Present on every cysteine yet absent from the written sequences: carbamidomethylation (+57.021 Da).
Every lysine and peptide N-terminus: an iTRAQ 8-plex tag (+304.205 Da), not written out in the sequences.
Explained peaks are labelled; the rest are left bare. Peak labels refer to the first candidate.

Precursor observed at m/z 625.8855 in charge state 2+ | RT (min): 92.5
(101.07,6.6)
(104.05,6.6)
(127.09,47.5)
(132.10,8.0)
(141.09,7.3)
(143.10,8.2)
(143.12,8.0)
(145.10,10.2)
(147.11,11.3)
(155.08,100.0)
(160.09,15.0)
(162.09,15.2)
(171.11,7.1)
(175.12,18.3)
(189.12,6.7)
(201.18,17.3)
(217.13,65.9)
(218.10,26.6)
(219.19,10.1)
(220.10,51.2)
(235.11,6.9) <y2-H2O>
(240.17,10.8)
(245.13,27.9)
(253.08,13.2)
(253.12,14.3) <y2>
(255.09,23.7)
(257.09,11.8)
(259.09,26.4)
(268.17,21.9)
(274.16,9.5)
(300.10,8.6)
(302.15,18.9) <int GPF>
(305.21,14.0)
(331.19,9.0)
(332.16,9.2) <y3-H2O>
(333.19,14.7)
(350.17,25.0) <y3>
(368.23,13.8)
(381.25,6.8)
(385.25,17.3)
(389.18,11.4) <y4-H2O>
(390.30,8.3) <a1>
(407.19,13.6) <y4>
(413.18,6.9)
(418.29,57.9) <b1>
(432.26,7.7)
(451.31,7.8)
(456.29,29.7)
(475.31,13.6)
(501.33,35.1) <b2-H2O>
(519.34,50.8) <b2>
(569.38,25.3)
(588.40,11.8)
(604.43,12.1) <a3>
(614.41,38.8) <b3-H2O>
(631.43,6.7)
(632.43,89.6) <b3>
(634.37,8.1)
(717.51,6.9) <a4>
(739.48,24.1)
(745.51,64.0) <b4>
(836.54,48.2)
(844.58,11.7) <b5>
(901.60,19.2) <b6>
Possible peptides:
  LTIIVGPFS (very high)
Elemental formula: C53[13C]7H99N12[15N]O15; Monoisotopic mass: 1249.7589 Da; Backbone bonds with an ion: 7 of 8; Protein: EGF-containing fibulin-like extracellular matrix protein 1 (EFEMP1, Q12805); Taxon: Homo sapiens; Precursor neutral mass: 1249.756 Da; Cleavage: one end was not made by the enzyme

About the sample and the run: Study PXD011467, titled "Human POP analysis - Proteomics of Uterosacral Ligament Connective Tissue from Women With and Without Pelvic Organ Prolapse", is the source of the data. The sample was prepared from Homo sapiens. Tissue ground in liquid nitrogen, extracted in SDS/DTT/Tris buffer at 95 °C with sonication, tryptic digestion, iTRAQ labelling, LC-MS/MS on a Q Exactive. Experimental condition: material: uterosacral ligament connective tissue. Peptides were generated by digestion with trypsin. Data were collected on Q Exactive.